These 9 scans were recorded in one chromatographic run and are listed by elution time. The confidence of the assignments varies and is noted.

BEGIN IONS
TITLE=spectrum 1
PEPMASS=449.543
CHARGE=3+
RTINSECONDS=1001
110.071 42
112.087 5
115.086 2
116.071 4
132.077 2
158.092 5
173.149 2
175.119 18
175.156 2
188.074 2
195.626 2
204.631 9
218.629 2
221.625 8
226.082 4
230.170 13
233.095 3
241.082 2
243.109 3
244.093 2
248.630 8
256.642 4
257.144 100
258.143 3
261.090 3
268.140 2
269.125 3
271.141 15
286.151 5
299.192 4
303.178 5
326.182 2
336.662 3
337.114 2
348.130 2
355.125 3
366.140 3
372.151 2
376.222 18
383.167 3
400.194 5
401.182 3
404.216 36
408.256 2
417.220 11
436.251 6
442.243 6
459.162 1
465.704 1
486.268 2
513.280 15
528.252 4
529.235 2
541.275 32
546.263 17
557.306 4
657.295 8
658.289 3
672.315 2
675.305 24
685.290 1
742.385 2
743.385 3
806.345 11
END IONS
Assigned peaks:
Imm-H	110.07
Imm-R-NH3	112.09
y1-NH3	158.09
y1	175.12
int. EN-H2O	226.08
tag ion	230.17
int. ME-CO	233.10
int. NQ	243.11
int. EN	244.09
int. ME	261.09
b2^2	271.14
y2-NH3	286.15
y2	303.18
b3^2	336.66
int. ENQ	372.15
a1	376.22
y3-NH3	400.19
b4^2	401.18
b1	404.22
y3	417.22
b5^2	465.70
a2	513.28
y4-H2O	528.25
y4-NH3	529.24
b2	541.28
y4	546.26
y5-H2O	657.30
b3	672.32
y5	675.31
y6	806.35
Interpretation: [+229.1629]-C[+71.0371]HMEENQR
Confidence in the match: 90%
Neutral mass: 1345.607 Da

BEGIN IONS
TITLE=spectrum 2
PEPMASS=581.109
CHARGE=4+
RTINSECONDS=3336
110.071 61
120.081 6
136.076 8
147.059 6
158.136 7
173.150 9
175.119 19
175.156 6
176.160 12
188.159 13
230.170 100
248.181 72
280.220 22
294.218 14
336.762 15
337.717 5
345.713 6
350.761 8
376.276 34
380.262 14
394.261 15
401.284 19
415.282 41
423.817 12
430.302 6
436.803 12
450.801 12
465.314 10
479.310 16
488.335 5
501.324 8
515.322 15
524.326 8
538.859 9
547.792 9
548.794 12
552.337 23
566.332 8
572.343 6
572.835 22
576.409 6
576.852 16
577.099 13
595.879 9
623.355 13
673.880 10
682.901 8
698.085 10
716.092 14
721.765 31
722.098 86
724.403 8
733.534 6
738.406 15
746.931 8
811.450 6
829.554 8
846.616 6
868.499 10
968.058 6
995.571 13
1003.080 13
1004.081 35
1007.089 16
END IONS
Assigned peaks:
tag ion	230.17
b1^2	294.22
b2^2	350.76
y1	376.28
b3^2	415.28
y3^2	423.82
b4^2	479.31
y4^2	488.34
y5^2	538.86
b5^2	566.33
prec-NH3^4	576.85
prec-NH3^4 isotope	577.10
y6^2	595.88
b6^2	623.36
b7^2	673.88
y7^2	682.90
y2	733.53
b8^2	738.41
y8^2	746.93
y9^2	811.45
b3	829.55
y3	846.62
Interpretation: [+229.1629]-K[+229.1629]LEQC[+71.0371]NTELK[+229.1629]K[+229.1629]
Confidence in the match: 90%
Neutral mass: 2320.407 Da

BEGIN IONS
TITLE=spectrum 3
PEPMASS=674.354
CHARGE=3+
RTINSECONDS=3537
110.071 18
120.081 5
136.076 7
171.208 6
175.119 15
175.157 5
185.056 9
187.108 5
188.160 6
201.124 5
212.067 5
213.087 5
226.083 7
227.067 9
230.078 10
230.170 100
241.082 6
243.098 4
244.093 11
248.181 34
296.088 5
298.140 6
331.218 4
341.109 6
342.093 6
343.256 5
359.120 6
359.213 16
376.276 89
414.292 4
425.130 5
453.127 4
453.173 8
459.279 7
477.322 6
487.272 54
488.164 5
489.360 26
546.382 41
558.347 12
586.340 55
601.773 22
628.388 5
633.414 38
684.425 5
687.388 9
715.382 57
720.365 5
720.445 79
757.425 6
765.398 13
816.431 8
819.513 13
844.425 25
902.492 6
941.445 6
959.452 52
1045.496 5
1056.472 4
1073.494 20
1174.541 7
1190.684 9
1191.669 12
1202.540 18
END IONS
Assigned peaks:
int. VS	187.11
int. NE-H2O	226.08
int. DN	230.08
tag ion	230.17
int. NE	244.09
a1	331.22
int. EDN-H2O	341.11
int. EDN	359.12
b1	359.21
y1	376.28
a2	459.28
b2	487.27
int. EEDN	488.16
y2	489.36
y3	546.38
a3	558.35
b3	586.34
y4	633.41
a4	687.39
b4	715.38
y5	720.45
a5	816.43
y6	819.51
b5	844.43
b6-H2O	941.45
b6	959.45
a7	1045.50
b7-NH3	1056.47
b7	1073.49
a8	1174.54
b8	1202.54
Interpretation: [TMT6plex]-EQVEEDNEVSSGLK[TMT6plex]
Confidence in the match: 99%
Mods: a TMT 6/10/11-plex tag on the N-terminus and a TMT 6/10/11-plex tag on K14
Calculated mass: 2020.0366 Da
Share of listed intensity explained: 75%
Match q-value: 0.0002
Neutral mass: 2020.040 Da

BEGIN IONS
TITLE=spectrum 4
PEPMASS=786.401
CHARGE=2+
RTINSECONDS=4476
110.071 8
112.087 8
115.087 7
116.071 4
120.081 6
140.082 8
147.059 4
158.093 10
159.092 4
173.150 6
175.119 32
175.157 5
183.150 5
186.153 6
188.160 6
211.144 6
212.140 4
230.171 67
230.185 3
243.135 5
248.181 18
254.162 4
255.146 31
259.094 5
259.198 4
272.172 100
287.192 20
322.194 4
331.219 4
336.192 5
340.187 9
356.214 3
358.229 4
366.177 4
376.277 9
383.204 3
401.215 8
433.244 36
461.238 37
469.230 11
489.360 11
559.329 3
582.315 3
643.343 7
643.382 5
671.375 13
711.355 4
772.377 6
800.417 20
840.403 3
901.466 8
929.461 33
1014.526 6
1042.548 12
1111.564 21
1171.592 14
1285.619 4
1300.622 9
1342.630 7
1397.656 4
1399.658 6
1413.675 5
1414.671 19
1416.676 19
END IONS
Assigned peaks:
Imm-R-NH3	112.09
y1-NH3	158.09
y1	175.12
int. PL-CO	183.15
int. PL	211.14
tag ion	230.17
int. LE	243.14
y2-H2O	254.16
y2-NH3	255.15
int. EE	259.09
a1	259.20
y2	272.17
b1	287.19
int. PLE	340.19
y3-H2O	383.20
y3	401.22
a2	433.24
b2	461.24
int. PLEE	469.23
int. PLEEL	582.32
y5	643.34
a4	643.38
b4	671.38
int. PLEELE	711.36
y6	772.38
b5	800.42
a6	901.47
b6	929.46
b7	1042.55
y9	1111.56
b8	1171.59
y10	1285.62
b9	1300.62
Interpretation: [+229.1629]-GC[+71.0371]PLEELEEPR
Confidence in the match: 90%
Neutral mass: 1570.787 Da

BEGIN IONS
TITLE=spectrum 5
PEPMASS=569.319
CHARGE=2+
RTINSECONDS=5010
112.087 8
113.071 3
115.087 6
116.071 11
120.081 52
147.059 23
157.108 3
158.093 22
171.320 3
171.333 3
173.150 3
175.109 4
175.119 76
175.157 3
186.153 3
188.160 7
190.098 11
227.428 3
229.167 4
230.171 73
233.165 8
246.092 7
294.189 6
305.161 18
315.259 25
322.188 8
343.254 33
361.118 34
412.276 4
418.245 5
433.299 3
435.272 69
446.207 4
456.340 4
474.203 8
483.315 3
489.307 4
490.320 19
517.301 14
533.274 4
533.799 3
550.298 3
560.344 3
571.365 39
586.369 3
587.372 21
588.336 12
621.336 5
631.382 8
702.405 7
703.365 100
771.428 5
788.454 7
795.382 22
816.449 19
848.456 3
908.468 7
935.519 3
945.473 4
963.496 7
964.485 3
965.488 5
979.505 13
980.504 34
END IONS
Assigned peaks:
Imm-R-NH3	112.09
Imm-F	120.08
y1-H2O	157.11
y1-NH3	158.09
y1	175.12
tag ion	230.17
int. C[+71.0371]A	246.09
y2-NH3	305.16
a1	315.26
y2	322.19
b1	343.25
int. C[+71.0371]AD	361.12
y3-NH3	418.25
y3	435.27
int. C[+71.0371]ADL	474.20
a2	489.31
b2	517.30
y4-NH3	533.27
y4	550.30
a3	560.34
b3	588.34
y5	621.34
b4	703.37
a5	788.45
y6	795.38
b5	816.45
Interpretation: [+229.1629]-IC[+71.0371]ADLFR
Confidence in the match: 45%
Close rivals: [+229.1629]-LC[+71.0371]ADLFR [45%]
I/L variants: identical fragment masses.
Neutral mass: 1136.623 Da

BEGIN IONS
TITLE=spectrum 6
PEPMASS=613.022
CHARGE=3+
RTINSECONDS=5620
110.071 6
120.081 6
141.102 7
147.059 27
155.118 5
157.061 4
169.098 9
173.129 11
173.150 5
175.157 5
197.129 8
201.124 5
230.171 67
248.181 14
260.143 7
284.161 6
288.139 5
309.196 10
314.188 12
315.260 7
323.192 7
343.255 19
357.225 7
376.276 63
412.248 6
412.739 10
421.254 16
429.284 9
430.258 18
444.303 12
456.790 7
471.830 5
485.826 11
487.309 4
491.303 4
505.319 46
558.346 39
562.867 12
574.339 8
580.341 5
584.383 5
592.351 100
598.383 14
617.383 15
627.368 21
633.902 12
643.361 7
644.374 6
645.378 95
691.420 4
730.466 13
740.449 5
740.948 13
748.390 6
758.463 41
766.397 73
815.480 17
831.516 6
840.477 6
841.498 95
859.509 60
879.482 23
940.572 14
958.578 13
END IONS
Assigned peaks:
int. SL-CO	173.13
int. SL	201.12
tag ion	230.17
int. LC[+71.0371]-CO	260.14
int. LC[+71.0371]	288.14
a1	315.26
b1	343.26
y1	376.28
b2	444.30
y2-H2O	487.31
y2	505.32
b3	558.35
y3-H2O	574.34
y3	592.35
a4	617.38
b4-H2O	627.37
b4	645.38
a5	730.47
b5-H2O	740.45
y4-H2O	748.39
b5	758.46
y4	766.40
a6	831.52
b6-H2O	841.50
b6	859.51
y5	879.48
b7-H2O	940.57
b7	958.58
Interpretation: [+229.1629]-ITNSLTVLC[+71.0371]SEK[+229.1629]
Confidence in the match: 90%
Neutral mass: 1836.044 Da

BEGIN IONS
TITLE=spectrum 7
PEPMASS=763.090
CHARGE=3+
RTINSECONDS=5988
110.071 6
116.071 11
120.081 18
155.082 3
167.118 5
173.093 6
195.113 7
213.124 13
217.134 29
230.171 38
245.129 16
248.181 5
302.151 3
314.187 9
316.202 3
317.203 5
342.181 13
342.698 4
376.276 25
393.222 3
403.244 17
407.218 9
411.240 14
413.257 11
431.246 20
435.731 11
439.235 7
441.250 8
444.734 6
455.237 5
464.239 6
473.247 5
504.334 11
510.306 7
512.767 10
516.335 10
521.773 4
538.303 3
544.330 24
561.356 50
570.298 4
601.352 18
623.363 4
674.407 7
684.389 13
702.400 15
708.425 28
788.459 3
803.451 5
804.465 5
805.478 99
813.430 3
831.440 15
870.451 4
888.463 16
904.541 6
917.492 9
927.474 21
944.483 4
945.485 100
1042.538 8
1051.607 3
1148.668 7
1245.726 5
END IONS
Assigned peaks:
Imm-F	120.08
int. GP	155.08
int. PP-CO	167.12
int. PP	195.11
int. PF-CO	217.13
tag ion	230.17
int. PF	245.13
int. PFG	302.15
b1	317.20
int. PPF	342.18
y1	376.28
y5^2	403.24
b2	431.25
int. PPPF	439.24
int. PPFV	441.25
y2	504.33
a3	516.34
int. PPPFV	538.30
b3	544.33
y3	561.36
b4	601.35
y9^2	623.36
a5	674.41
b5-H2O	684.39
b5	702.40
y4	708.43
y5-NH3	788.46
a6	803.45
y5	805.48
b6-H2O	813.43
b6	831.44
b7-H2O	870.45
b7	888.46
y6	904.54
a8	917.49
b8-H2O	927.47
b8	945.49
b9	1042.54
y7	1051.61
y8	1148.67
y9	1245.73
Interpretation: [TMT6plex]-SNIGTEGGPPPFVPFGQK[TMT6plex]
Confidence in the match: 99%
Mods: a TMT 6/10/11-plex tag on the N-terminus and a TMT 6/10/11-plex tag on K18
Calculated mass: 2286.2414 Da
Share of listed intensity explained: 81%
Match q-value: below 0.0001
Neutral mass: 2286.248 Da

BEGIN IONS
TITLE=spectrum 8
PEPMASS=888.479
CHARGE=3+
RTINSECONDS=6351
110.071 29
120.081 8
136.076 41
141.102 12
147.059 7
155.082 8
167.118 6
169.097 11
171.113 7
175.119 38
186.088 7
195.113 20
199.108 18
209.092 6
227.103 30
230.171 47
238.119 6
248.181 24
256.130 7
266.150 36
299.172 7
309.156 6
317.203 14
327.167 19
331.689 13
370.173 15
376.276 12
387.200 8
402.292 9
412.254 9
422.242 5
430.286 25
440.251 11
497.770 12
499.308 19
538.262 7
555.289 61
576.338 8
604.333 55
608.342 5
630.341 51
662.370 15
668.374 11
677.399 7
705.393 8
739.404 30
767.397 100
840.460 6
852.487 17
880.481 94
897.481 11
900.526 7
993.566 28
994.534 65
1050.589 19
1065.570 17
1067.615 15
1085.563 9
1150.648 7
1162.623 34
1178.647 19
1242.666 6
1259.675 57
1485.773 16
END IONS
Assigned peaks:
Imm-Y	136.08
int. PA-CO	141.10
int. PG	155.08
int. PP-CO	167.12
int. PA	169.10
int. LG	171.11
y1	175.12
int. GQ	186.09
int. PP	195.11
int. PE-CO	199.11
int. PE-H2O	209.09
int. PE	227.10
tag ion	230.17
int. PGT-H2O	238.12
int. PGT	256.13
int. PPA	266.15
int. LGQ	299.17
b1	317.20
int. APGT	327.17
y3-NH3	370.17
y3	387.20
a2	402.29
int. LLGQ	412.25
b2	430.29
int. PGTAL	440.25
y10^2	497.77
y5-NH3	538.26
y5	555.29
a3	576.34
b3	604.33
y13^2	630.34
y6	668.37
y7	739.40
b4	767.40
y8	840.46
a5	852.49
b5	880.48
y9	897.48
b6	993.57
y10	994.53
b7	1050.59
y11	1065.57
a8	1150.65
y12	1162.62
b8	1178.65
y13	1259.68
y15	1485.77
Interpretation: [+229.1629]-SIC[+71.0371]YLLGQPEPPAPGTALPAPDR
Confidence in the match: 90%
Neutral mass: 2662.415 Da

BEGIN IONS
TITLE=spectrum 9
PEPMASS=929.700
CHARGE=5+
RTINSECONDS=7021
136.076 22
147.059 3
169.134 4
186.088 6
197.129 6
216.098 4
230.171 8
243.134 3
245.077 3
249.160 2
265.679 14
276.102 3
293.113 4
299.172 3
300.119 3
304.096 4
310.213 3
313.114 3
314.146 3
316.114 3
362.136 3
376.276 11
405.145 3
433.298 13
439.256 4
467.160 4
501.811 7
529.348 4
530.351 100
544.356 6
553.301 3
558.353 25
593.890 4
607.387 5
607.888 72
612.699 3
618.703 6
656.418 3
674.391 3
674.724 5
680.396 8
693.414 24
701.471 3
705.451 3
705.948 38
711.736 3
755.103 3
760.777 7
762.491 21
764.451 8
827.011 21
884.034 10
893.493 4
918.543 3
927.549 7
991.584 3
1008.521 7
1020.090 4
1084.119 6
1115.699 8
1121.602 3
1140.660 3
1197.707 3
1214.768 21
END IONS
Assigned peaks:
Imm-Y	136.08
int. VP-CO	169.13
int. QG	186.09
int. VP	197.13
int. SQ	216.10
tag ion	230.17
int. LE	243.13
int. DE	245.08
y3^2	265.68
int. TC[+71.0371]	276.10
int. YE	293.11
int. GQL	299.17
int. C[+71.0371]E	304.10
int. LVP	310.21
int. QGQ	314.15
int. DEA	316.11
y1	376.28
int. TC[+71.0371]E	405.15
y2	433.30
int. PVLE	439.26
int. C[+71.0371]EY	467.16
b5^2	501.81
y3	530.35
int. PVLEN	553.30
b6^2	558.35
b7^2	607.89
b8^2	656.42
y4	693.41
b2	701.47
b9^2	705.95
b10^2	762.49
y5	764.45
b11^2	827.01
b12^2	884.03
y6	893.49
b13-H2O^2	918.54
b13^2	927.55
b14^2	991.58
y7	1008.52
b15^2	1020.09
b16^2	1084.12
b6	1115.70
y8	1121.60
b17^2	1140.66
b7	1214.77
Interpretation: [+229.1629]-K[+229.1629]NPFGLVPVLENSQGQLIYESAITC[+71.0371]EYLDEAYPGK[+229.1629]
Confidence in the match: 90%
Neutral mass: 4643.464 Da

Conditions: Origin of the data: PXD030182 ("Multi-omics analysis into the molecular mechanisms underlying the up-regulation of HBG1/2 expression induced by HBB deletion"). The sample comes from Homo sapiens. Sample details: strain: HUDEP2; material: cells; mixed conditions: wild type and HBB knockout. Proteins were proteolysed with trypsin. Data were collected with HCD fragmentation on LTQ Orbitrap.